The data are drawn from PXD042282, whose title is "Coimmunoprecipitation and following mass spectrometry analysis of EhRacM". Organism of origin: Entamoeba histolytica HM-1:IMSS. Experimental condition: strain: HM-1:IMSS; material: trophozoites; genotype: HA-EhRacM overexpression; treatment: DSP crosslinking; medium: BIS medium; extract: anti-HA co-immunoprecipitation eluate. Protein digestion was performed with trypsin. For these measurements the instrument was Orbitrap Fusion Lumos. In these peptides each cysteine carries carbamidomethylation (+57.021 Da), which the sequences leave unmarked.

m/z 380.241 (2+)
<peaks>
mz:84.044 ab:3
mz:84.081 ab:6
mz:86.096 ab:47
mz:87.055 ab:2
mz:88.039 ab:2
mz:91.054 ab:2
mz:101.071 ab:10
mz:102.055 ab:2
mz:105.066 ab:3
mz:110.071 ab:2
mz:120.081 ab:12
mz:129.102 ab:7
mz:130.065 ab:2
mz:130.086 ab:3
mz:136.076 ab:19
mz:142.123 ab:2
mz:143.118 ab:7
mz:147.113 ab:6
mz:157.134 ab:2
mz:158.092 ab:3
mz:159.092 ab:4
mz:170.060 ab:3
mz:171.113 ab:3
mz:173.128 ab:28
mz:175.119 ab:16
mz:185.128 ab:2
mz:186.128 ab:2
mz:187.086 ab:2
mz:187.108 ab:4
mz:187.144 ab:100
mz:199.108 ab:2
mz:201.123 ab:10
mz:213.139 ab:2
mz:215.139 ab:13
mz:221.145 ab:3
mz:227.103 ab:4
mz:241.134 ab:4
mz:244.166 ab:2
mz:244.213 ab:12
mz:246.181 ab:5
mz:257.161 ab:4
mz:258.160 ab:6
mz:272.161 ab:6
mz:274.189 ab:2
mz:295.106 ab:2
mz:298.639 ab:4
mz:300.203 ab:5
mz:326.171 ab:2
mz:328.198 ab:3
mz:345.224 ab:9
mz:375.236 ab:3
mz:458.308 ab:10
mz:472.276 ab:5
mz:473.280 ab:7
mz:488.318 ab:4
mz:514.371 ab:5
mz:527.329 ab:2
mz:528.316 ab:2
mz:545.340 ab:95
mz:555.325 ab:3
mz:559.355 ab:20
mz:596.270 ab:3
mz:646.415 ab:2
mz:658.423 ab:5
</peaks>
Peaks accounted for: 175.119: y1 +R | 274.189: y2 +V | 345.224: y3 +A | 458.308: y4 +L | 545.340: y5 +S | 658.423: y6 +L | 215.139: b2 +TL | 158.092: y1-NH3 | 257.161: y2-NH3 | 328.198: y3-NH3 | 221.145: y4-NH3++ | 527.329: y5-H2O | 528.316: y5-NH3 | 187.144: a2 | 143.118: internal AV-CO | 157.134: internal LA-CO | 171.113: internal AV | 173.128: internal LS-CO | 185.128: internal LA | 201.123: internal LS | 272.161: internal SLA | 86.096: imm(L/I)
Peptide matches: {"TLSLAVR": "almost certain, 98%"}
Modifications: none; Elemental formula: C33H62N10O10; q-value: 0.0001; Measured neutral mass: 758.467 Da